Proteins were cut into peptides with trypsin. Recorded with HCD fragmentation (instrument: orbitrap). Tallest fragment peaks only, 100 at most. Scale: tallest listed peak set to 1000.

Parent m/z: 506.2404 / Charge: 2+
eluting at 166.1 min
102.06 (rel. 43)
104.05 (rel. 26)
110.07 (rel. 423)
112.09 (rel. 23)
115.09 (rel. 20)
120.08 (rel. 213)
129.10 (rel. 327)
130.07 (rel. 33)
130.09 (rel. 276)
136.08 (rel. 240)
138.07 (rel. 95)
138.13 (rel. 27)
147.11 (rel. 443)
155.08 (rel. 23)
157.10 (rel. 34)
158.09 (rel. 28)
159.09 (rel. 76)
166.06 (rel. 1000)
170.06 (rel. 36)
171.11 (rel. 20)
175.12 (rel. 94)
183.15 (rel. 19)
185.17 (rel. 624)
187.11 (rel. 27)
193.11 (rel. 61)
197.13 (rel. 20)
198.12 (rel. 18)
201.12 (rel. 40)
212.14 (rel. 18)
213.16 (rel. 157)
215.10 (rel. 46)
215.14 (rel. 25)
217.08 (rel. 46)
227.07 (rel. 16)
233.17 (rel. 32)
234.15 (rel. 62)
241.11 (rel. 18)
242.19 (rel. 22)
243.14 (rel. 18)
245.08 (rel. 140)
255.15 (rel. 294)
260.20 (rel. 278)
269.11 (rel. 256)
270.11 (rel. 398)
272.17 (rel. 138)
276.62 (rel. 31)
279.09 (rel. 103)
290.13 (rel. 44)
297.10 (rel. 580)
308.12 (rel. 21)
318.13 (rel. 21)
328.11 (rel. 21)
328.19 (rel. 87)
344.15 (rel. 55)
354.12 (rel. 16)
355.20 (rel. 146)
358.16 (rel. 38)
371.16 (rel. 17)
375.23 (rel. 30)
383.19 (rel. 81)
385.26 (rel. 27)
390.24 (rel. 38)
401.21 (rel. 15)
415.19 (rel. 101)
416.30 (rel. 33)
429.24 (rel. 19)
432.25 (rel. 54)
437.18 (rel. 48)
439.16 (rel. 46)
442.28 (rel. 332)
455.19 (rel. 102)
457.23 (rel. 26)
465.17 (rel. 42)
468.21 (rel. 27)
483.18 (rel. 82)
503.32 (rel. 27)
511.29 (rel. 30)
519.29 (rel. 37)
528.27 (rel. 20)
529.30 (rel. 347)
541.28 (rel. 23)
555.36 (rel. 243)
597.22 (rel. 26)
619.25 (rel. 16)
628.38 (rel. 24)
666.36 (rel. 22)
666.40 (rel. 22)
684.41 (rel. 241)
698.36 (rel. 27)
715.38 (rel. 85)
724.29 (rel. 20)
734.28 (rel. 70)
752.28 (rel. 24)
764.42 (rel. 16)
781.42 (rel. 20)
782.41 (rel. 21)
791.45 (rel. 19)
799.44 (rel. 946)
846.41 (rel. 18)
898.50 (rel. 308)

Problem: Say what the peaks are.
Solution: 147.11 [y1 +K], 260.20 [y2 +I], 375.23 [y3 +D], 432.25 [y4 +G], 529.30 [y5 +P], 715.38 [y6 +W], 166.06 [b1 +[Formyl]-H], 297.10 [b2 +M], 483.18 [b3 +W], 752.28 [b6 +PGD], 129.10 [y1-H2O], 130.09 [y1-NH3], 242.19 [y2-H2O], 511.29 [y5-H2O], 698.36 [y6-NH3], 279.09 [b2-H2O], 465.17 [b3-H2O], 619.25 [b5-H2O], 734.28 [b6-H2O], 138.07 [a1], 269.11 [a2], 455.19 [a3], 724.29 [a6], 155.08 [internal PG], 270.11 [internal PGD], 290.13 [internal MW-CO], 318.13 [internal MW], 383.19 [internal PGDI], 415.19 [internal MWP], 104.05 [imm M], 110.07 [imm H], 159.09 [imm W]

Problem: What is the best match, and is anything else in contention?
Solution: [Formyl]-HMWPGDIK 0.85

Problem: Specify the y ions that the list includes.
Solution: y1, y2, y3, y4, y5 and y6.